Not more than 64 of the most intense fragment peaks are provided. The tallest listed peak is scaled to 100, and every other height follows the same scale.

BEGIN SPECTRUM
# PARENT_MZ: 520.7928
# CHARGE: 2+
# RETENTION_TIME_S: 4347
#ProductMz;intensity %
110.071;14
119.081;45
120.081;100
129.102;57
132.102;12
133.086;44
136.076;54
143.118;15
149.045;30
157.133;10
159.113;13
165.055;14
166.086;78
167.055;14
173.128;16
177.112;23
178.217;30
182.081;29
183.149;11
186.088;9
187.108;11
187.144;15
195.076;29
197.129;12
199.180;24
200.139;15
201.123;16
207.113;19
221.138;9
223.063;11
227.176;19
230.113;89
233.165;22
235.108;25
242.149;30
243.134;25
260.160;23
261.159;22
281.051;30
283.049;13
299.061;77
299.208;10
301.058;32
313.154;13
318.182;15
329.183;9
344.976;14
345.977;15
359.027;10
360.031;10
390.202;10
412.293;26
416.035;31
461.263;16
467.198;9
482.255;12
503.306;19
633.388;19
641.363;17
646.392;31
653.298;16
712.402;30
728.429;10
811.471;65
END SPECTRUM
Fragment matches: y1+ +F (166.09); y2+ +F (313.15); y5+ +KIS (641.36); y6+ +A (712.40); y7+ +V (811.47); b2+ +TQ (230.11); b3+ +V (329.18); b7+ (728.43); y8-H2O++ (461.26); int(VAK) (299.21); int(VAKI) (412.29); imm(F) (120.08)
Interpretation: TQVAKISFF, probability 98%
Modifications: none
Calculated monoisotopic mass: 1039.5702 Da
Matched intensity: 29%
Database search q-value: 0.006
Source protein: Solute carrier family 35 member F5 (SLC35F5, Q8WV83)
Precursor neutral mass: 1039.571 Da

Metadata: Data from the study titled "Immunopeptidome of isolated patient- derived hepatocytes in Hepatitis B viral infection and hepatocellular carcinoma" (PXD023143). Species of origin: Homo sapiens. Sample conditions: extract: HLA-I bound peptides (immunoprecipitation). Keep in mind that nobody digested this sample with a protease before measuring it. Fragmentation was carried out by HCD, with Orbitrap Fusion Lumos as the instrument.